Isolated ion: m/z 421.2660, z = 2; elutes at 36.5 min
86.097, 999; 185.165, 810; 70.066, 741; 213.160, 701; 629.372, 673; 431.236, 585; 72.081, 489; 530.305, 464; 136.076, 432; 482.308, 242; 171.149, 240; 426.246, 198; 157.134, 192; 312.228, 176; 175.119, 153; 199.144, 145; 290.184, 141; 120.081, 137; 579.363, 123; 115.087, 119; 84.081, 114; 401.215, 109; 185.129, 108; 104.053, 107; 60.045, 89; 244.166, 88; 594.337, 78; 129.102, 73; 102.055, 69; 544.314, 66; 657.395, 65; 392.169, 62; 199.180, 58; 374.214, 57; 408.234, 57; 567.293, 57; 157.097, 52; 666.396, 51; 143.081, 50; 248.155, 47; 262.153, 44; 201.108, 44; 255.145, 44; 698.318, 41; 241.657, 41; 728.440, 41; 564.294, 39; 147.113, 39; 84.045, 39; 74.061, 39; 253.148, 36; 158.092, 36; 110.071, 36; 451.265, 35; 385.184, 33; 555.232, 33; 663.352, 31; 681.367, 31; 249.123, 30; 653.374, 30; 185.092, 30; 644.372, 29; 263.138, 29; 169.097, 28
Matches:
- LVVVGAAGR 99%
Calculated monoisotopic mass: 840.5181 Da; Error: -0.8 ppm; Share of listed intensity explained: 58%; Bond coverage: 6 of 8; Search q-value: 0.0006
Peaks accounted for:
L/I immonium: 86.097
a(2): 185.165
b(2): 213.160
y(7): 629.372
y(5): 431.236
V immonium: 72.081
y(6): 530.305
VV-28 internal: 171.149
b(3): 312.228
y(1): 175.119
VV internal: 199.144
AA-28 internal: 115.087
VG-28 internal: 129.102
y(4): 374.214
VG internal: 157.097
AA internal: 143.081
y(8): 728.440
y(1)-17: 158.092

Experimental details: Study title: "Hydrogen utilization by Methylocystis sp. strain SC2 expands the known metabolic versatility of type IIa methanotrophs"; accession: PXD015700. The sample material stems from Methylocystis hydrogenophila. Sample details: strain: SC2; material: cells. The peptides result from digestion with trypsin. Measurements were performed with Q Exactive as the instrument.